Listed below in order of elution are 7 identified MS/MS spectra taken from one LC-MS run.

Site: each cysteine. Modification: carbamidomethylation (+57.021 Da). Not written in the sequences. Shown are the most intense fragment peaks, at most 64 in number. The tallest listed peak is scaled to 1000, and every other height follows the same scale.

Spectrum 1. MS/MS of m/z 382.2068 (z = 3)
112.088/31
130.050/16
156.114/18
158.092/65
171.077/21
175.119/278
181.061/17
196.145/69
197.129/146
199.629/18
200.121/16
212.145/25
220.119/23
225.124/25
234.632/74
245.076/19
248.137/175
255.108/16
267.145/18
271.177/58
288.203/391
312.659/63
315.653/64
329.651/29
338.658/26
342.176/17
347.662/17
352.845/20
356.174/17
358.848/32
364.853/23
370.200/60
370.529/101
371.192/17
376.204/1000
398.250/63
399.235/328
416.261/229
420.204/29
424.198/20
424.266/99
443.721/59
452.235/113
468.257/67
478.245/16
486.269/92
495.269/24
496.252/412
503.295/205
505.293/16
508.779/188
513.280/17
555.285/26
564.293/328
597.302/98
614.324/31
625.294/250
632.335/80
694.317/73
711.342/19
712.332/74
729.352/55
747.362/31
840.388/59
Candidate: QLRDESQLR (prob. 99%)
Explained intensity: 74% | Cleavages seen: 8 of 8 | Source protein: RUN and FYVE domain-containing protein 2 (RUFY2, Q8WXA3) | Position in protein: 304-312
Identified fragments: y1 175.119 | y2 288.203 | y3 416.261 | y4 503.295 | y5 632.335 | y6 747.362 | y7++ 452.235 | y8++ 508.779 | b3 398.250 | b3++ 199.629 | b4 513.280 | b6 729.352 | y1-NH3 158.092 | y2-NH3 271.177 | y3-NH3 399.235 | y3-NH3++ 200.121 | y4-NH3 486.269 | y5-H2O 614.324 | y7-NH3++ 443.721 | b2-NH3 225.124 | b4-H2O 495.269 | b4-NH3 496.252 | b4-H2O++ 248.137 | b5-NH3 625.294 | b5-H2O++ 312.659 | b6-H2O 711.342 | b6-NH3 712.332 | b6-H2O++ 356.174 | b7-NH3 840.388 | b7-H2O++ 420.204 | p-H2O+++ 376.204 | internal DE 245.076 | Imm-R-NH3 112.088

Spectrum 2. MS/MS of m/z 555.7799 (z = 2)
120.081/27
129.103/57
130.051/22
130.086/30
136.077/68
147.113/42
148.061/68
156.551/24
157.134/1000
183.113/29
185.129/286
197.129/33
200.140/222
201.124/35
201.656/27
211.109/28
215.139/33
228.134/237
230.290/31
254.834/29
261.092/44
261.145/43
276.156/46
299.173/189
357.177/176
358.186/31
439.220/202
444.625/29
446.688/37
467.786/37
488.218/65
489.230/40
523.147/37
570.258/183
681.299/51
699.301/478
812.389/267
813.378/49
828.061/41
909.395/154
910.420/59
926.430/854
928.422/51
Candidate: AINIEMYQ[Deamidated]K (prob. 99%)
Explained intensity: 85% | Cleavages seen: 7 of 8 | Source protein: RUN and FYVE domain-containing protein 2 (RUFY2, Q8WXA3) | Position in protein: 359-367
Identified fragments: y1 147.113 | y2 276.156 | y3 439.220 | y4 570.258 | y5 699.301 | y6 812.389 | y7 926.430 | b2 185.129 | b3 299.173 | y1-H2O 129.103 | y1-NH3 130.086 | y5-H2O 681.299 | y7-NH3 909.395 | a2 157.134 | internal IN-CO 200.140 | internal IN 228.134 | internal EM 261.092 | internal NIE 357.177 | internal NIEM 488.218 | Imm-Y 136.077

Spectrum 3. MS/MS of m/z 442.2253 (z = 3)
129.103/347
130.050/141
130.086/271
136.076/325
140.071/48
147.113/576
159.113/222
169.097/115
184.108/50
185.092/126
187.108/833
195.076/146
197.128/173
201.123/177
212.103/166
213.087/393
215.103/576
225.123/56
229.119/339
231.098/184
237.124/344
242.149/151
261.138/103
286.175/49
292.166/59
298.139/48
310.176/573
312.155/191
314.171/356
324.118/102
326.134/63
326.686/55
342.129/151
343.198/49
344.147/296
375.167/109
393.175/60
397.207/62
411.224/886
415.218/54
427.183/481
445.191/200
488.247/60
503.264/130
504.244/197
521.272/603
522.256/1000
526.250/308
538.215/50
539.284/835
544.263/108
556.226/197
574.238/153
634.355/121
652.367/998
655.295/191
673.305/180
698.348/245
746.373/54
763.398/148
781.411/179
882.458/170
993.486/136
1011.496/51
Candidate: VDVETELQTYK (prob. 99%)
Explained intensity: 76% | Cleavages seen: 9 of 10 | Source protein: RUN and FYVE domain-containing protein 2 (RUFY2, Q8WXA3) | Position in protein: 278-288
Identified fragments: y1 147.113 | y2 310.176 | y3 411.224 | y4 539.284 | y5 652.367 | y5++ 326.686 | y6 781.411 | y7 882.458 | y8 1011.496 | b2 215.103 | b3 314.171 | b5 544.263 | b6 673.305 | y1-H2O 129.103 | y1-NH3 130.086 | y2-H2O 292.166 | y4-H2O 521.272 | y4-NH3 522.256 | y4-H2O++ 261.138 | y5-H2O 634.355 | y6-H2O 763.398 | y8-H2O 993.486 | b5-H2O 526.250 | b6-H2O 655.295 | a2 187.108 | a3 286.175 | internal VE-CO 201.123 | internal ET-H2O 213.087 | internal VE 229.119 | internal ET 231.098 | internal LQ 242.149 | internal DVE-H2O 326.134 | internal LQT 343.198 | internal DVE 344.147 | internal QTY-H2O 375.167 | internal QTY 393.175 | internal DVET 445.191 | Imm-Y 136.076

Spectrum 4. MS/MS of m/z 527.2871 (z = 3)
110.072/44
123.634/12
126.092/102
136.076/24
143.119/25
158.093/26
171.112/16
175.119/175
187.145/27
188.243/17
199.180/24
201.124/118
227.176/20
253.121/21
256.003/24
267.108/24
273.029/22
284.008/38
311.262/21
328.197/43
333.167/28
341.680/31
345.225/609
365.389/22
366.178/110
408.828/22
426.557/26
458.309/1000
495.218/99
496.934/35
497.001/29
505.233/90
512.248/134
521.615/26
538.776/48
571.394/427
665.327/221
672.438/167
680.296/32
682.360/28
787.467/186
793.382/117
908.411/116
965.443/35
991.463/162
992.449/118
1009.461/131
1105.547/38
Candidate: DIHEK[Acetyl]QDTLIGLR (prob. 90%); or [Acetyl]-DIHEKQDTLIGLR (prob. 5%)
Positional isomers that this scan does not fully resolve.
Explained intensity: 80% | Cleavages seen: 9 of 12 | Source protein: RUN and FYVE domain-containing protein 2 (RUFY2, Q8WXA3) | Position in protein: 339-351
Identified fragments under the best match: y1 175.119 | y3 345.225 | y4 458.309 | y5 571.394 | y6 672.438 | y7 787.467 | b3 366.178 | b4 495.218 | b5 665.327 | b5++ 333.167 | b6 793.382 | b7 908.411 | b8 1009.461 | b8++ 505.233 | y1-NH3 158.093 | y3-NH3 328.197 | a2 201.124 | p-NH3+++ 521.615 | internal IG 171.112 | internal LI-CO 199.180 | internal LI 227.176 | internal HE 267.108 | Imm-H 110.072 | Imm-K(ac)-NH3 126.092 | Imm-K(ac) 143.119

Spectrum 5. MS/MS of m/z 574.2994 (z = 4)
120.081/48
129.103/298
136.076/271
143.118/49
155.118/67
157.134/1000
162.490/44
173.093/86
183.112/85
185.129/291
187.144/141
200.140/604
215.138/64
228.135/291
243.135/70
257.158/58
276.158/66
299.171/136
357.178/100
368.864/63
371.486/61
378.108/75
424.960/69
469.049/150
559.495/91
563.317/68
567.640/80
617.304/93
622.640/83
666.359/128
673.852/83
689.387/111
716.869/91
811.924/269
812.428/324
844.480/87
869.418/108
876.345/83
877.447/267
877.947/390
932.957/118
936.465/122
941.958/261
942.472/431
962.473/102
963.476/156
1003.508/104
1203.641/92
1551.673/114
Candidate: AINIEMYQKLQGSEDGLKEK (prob. 99%)
Explained intensity: 67% | Cleavages seen: 10 of 19 | Source protein: RUN and FYVE domain-containing protein 2 (RUFY2, Q8WXA3) | Position in protein: 359-378
Identified fragments: y2 276.158 | y6 689.387 | y9 962.473 | y11 1203.641 | y12++ 666.359 | y14++ 811.924 | y15++ 877.447 | y16++ 941.958 | b2 185.129 | b3 299.171 | b8 963.476 | y1-H2O 129.103 | y16-H2O++ 932.957 | a2 157.134 | internal IN-CO 200.140 | internal IE-CO 215.138 | internal IN 228.135 | internal IE 243.135 | internal NIE 357.178 | Imm-Y 136.076 | y14++ 13C 812.428 | y15++ 13C 877.947

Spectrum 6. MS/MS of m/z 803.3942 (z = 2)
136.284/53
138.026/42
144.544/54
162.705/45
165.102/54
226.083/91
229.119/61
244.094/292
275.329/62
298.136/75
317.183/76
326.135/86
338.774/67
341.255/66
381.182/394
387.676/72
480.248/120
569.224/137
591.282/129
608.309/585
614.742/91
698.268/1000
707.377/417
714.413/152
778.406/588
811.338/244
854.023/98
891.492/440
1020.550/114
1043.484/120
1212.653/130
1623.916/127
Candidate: QDVENELAVQVSM[Oxidation]K (prob. 99%)
Explained intensity: 81% | Cleavages seen: 8 of 13 | Source protein: RUN and FYVE domain-containing protein 2 (RUFY2, Q8WXA3) | Position in protein: 313-326
Identified fragments: y3 381.182 | y4 480.248 | y5 608.309 | y6 707.377 | y7 778.406 | y8 891.492 | y9 1020.550 | b2 244.094 | y3-CH4SO 317.183 | y5-NH3 591.282 | y7-CH4SO 714.413 | b2-H2O 226.083 | b3-NH3 326.135 | b5-NH3 569.224 | b6-NH3 698.268 | b7-NH3 811.338 | internal VE 229.119

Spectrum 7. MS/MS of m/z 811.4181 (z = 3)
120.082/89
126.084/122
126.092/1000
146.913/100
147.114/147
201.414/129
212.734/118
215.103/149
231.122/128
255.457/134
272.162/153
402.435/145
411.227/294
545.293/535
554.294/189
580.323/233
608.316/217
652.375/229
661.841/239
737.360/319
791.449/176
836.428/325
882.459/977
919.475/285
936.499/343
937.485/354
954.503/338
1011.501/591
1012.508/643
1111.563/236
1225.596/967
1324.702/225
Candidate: TQQHLEVTK[Carbamyl]VDVETELQTYK (prob. 99%)
Explained intensity: 59% | Cleavages seen: 11 of 19 | Source protein: RUN and FYVE domain-containing protein 2 (RUFY2, Q8WXA3) | Position in protein: 269-288
Identified fragments: y1 147.114 | y3 411.227 | y5 652.375 | y7 882.459 | y8 1011.501 | y10 1225.596 | b5 608.316 | b6 737.360 | b7 836.428 | b8 937.485 | b11++ 661.841 | b8-H2O 919.475 | a5 580.323 | internal VD 215.103 | y8 13C 1012.508

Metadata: Material from Homo sapiens was analysed. The enzyme used for digestion was trypsin. Fragment ions were generated by HCD.